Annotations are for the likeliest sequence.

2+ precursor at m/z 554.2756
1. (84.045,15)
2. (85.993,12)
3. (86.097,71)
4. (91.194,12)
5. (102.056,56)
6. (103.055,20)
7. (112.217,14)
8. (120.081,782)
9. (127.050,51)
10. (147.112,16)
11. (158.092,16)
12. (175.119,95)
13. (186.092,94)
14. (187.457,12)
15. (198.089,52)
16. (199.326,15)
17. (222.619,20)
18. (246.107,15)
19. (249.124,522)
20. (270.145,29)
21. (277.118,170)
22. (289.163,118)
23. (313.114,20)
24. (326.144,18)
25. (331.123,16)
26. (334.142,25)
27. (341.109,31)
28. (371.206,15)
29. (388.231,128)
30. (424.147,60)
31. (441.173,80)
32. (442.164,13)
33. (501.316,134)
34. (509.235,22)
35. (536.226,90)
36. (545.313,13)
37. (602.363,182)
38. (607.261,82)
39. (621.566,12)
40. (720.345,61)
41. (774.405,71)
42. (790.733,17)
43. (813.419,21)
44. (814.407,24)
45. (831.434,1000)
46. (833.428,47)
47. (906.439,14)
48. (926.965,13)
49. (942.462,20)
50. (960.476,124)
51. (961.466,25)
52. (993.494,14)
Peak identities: 84.045 (immonium E-H2O), 86.097 (immonium L/I), 102.056 (immonium E), 120.081 (immonium F), 158.092 (y1-NH3), 175.119 (y1), 249.124 (a2), 277.118 (b2), 289.163 (y2), 313.114 (int. GD(cam)T-H2O), 331.123 (int. GD(cam)T), 334.142 (b3), 371.206 (y3-NH3), 388.231 (y3), 501.316 (y4), 602.363 (y5), 774.405 (y6), 813.419 (y7-H2O), 814.407 (y7-NH3), 831.434 (y7), 942.462 (y8-H2O), 960.476 (y8)
Top hit: FEGD(cam)TLVNR (very likely, 90%)
Modifications: carbamidomethylation on D4; Molecular formula: C47H74N14O17; Explained intensity: 79%; Backbone bonds with an ion: 8 of 8; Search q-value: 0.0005; Protein match: Green fluorescent protein (GFP, P42212); Position in protein: 114-122; Measured neutral mass: 1106.537 Da; Order not shown by the fragments: none

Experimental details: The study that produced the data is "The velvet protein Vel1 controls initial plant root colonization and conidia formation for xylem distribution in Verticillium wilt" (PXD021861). The sample was obtained from Verticillium dahliae JR2. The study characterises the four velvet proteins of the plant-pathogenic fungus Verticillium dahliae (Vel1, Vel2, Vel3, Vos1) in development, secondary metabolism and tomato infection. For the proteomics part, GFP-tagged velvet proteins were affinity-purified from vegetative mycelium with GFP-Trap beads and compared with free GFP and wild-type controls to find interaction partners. The sample: strain: JR2; material: mycelium; medium: potato dextrose medium; time: 72 h growth; extract: GFP-Trap affinity pull-down. Digestion protease: trypsin. Acquired on Q Exactive HF. These are deconvoluted peaks, so an ion of higher charge, the precursor included, can appear at its 1+ m/z.